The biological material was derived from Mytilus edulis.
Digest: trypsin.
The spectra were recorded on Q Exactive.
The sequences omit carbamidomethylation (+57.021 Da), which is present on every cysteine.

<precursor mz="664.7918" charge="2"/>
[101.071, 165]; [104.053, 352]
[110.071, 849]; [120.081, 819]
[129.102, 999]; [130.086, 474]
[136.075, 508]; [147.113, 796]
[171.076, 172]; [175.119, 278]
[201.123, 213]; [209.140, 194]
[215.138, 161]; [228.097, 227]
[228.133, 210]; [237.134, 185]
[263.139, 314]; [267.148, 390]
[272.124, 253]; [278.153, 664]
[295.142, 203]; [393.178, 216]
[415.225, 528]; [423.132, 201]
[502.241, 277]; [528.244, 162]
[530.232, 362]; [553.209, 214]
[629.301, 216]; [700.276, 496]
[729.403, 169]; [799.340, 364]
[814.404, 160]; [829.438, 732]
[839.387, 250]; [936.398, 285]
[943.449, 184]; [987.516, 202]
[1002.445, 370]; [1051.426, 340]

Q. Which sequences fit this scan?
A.
* TSGFHVFCDMK (confidence 99%)

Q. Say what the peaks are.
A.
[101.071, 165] unknown; [104.053, 352] immonium M
[110.071, 849] immonium H; [120.081, 819] immonium F
[129.102, 999] y1-H2O; [130.086, 474] y1-NH3
[136.075, 508] unknown; [147.113, 796] y1
[171.076, 172] b2-H2O; [175.119, 278] unknown
[201.123, 213] unknown; [209.140, 194] HV-CO internal
[215.138, 161] unknown; [228.097, 227] b3-H2O
[228.133, 210] unknown; [237.134, 185] HV internal
[263.139, 314] unknown; [267.148, 390] unknown
[272.124, 253] unknown; [278.153, 664] y2
[295.142, 203] unknown; [393.178, 216] b4
[415.225, 528] unknown; [423.132, 201] FCD internal
[502.241, 277] a5; [528.244, 162] unknown
[530.232, 362] b5; [553.209, 214] y4
[629.301, 216] b6; [700.276, 496] y5
[729.403, 169] unknown; [799.340, 364] y6
[814.404, 160] unknown; [829.438, 732] unknown
[839.387, 250] unknown; [936.398, 285] b8
[943.449, 184] unknown; [987.516, 202] unknown
[1002.445, 370] unknown; [1051.426, 340] b9

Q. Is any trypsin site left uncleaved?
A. No, none.